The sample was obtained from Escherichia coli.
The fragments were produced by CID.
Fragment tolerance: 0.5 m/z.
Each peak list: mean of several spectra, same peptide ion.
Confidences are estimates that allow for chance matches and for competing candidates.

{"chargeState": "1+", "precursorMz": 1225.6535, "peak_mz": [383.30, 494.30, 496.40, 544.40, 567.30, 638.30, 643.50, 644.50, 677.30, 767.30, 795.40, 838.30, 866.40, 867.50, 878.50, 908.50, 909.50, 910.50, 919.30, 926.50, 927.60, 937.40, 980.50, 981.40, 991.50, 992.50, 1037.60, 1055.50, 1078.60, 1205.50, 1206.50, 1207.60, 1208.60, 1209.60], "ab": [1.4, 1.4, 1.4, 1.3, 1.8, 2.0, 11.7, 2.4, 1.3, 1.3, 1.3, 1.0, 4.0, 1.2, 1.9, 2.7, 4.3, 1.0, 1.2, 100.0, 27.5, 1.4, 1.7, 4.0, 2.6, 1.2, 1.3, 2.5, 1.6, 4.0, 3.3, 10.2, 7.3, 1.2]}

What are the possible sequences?
VAEPGEVLAAGGR - firm

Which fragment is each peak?
* 643.50 = y7
* 644.50 = y7 iso1
* 866.40 = b9
* 867.50 = b9 iso1
* 926.50 = y10
* 927.60 = y10 iso1
* 1055.50 = y11
* 1207.60 = precursor-H2O

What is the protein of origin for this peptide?
Uncharacterized protein YhiI (yhiI, P37626), residues 226 to 238.

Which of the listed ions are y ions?
y7, y10 and y11.

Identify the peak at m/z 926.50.
m/z: 926.50 | Ion: y10 | Description: the last 10 residues (PGEVLAAGGR), charge 1+